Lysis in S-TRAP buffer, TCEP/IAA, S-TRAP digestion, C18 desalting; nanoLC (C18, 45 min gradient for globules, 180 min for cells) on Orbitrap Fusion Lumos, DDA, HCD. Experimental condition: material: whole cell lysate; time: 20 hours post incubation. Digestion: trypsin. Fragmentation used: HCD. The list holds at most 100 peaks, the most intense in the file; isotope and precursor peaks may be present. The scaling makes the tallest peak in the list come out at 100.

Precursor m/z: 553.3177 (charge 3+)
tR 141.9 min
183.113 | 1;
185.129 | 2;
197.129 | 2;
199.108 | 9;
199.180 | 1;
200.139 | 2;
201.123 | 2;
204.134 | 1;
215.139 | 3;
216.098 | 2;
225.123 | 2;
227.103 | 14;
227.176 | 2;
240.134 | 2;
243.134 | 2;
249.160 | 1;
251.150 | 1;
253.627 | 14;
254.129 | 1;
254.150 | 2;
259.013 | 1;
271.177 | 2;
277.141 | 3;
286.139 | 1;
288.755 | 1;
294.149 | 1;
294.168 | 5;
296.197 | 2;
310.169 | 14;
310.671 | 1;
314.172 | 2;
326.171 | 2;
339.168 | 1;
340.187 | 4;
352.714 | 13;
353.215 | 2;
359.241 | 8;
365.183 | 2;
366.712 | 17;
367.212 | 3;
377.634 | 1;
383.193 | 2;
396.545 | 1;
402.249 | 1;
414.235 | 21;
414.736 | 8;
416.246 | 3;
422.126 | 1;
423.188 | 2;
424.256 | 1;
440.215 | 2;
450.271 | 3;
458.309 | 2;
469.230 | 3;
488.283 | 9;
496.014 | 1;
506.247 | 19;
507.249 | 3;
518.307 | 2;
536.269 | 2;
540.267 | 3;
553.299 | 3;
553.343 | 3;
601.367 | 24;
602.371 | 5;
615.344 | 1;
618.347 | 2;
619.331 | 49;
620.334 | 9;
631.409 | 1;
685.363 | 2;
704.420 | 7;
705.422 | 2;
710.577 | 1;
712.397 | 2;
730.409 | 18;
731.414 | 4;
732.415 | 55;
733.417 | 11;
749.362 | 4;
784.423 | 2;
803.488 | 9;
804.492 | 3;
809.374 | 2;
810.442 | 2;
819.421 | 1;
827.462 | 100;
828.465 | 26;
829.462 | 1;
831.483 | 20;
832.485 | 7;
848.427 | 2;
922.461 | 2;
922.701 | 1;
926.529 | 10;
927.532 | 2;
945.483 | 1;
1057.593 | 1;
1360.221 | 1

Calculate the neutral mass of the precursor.
By the relation M = (m/z − 1.00728) × 3, M is 1656.931 Da.

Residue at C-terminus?
R = arginine.

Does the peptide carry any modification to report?
No reportable modification.

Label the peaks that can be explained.
y(3) (359.241) | y(4) (488.283) | y(5) (601.367) | y(6) (730.409) | y(7) (827.462) | y(7)²⁺ (414.235) | y(8) (926.529) | b(2) (294.168) | b(4) (506.247) | b(4)²⁺ (253.627) | b(5) (619.331) | b(5)²⁺ (310.169) | b(6) (732.415) | b(6)²⁺ (366.712) | b(7) (831.483) | b(7)²⁺ (416.246) | y(2)-NH3 (271.177) | y(6)-H2O (712.397) | y(7)-NH3 (810.442) | b(2)-NH3 (277.141) | a(6) (704.420) | a(7) (803.488) | internal AI (185.129) | internal VP (197.129) | internal PE-CO (199.108) | internal II-CO (199.180) | internal EI-CO (215.139) | internal EI-H2O (225.123) | internal PE (227.103) | internal II (227.176) | internal EI (243.134) | internal IEA (314.172) | internal PDI (326.171) | internal PEI (340.187) | internal PEIE (469.230) | internal PEIEA (540.267) | b(4)²⁺ 13C (254.129) | b(5)²⁺ 13C (310.671) | b(6)²⁺ 13C (367.212) | y(7)²⁺ 13C (414.736) | b(4) 13C (507.249) | y(5) 13C (602.371) | b(5) 13C (620.334) | a(6) 13C (705.422) | y(6) 13C (731.414) | b(6) 13C (733.417) | a(7) 13C (804.492) | y(7) 13C (828.465) | y(7) 13C2 (829.462) | b(7) 13C (832.485) | y(8) 13C (927.532)

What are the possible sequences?
1. HRPDIIVPEIEAIR (very strong, 99%)

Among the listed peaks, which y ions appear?
y3, y4, y5, y6, y7 and y8.

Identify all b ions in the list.
b2, b4, b5, b6 and b7.

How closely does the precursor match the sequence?
Calculated m/z: 553.3177; error: +0.1 ppm.